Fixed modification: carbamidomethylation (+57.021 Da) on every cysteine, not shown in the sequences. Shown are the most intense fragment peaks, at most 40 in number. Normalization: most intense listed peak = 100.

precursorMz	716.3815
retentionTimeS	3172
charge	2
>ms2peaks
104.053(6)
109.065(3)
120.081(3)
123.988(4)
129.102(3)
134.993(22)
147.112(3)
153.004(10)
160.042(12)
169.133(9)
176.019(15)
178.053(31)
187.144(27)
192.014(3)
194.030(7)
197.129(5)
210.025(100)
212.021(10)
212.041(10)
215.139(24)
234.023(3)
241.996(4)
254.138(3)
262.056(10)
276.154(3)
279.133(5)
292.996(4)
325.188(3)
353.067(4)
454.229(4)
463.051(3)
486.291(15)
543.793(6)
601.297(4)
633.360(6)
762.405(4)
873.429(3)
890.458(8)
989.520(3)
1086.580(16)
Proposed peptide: TLMPVQEFPIEK
How sure: confident, 99%
Modified residues: none
Molecular formula: C66H106N14O19S
Calculated monoisotopic mass: 1430.7479 Da
Error: +0.4 ppm
Matched intensity: 35%
Backbone bonds with an ion: 9 of 11
Protein's organism: Arabidopsis thaliana
Measured neutral mass: 1430.748 Da
Termini: one end was not made by the enzyme
Order not fixed by the main ion series: T1-L2, P9-I10
Peak identities:
y1 +K 147.112
y2 +E 276.154
y4 +PI 486.291
y5 +F 633.360
y6 +E 762.405
y7 +Q 890.458
y8 +V 989.520
y9 +P 1086.580
y9^2 543.793
b2 +TL 215.139
y1-H2O 129.102
y7-NH3 873.429
b2-H2O 197.129
a2 187.144
int. PVQ 325.188
int. PVQE 454.229
int. PVQEF 601.297
Imm-M 104.053
Imm-F 120.081

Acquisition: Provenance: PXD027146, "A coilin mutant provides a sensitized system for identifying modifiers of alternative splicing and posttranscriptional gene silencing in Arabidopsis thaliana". Sampled organism(s): Arabidopsis thaliana. Conditions of this sample: strain: Col-0; material: seedlings; time: 2 weeks old. Digested with trypsin. Tandem mass spectra were obtained on Q Exactive by means of HCD fragmentation.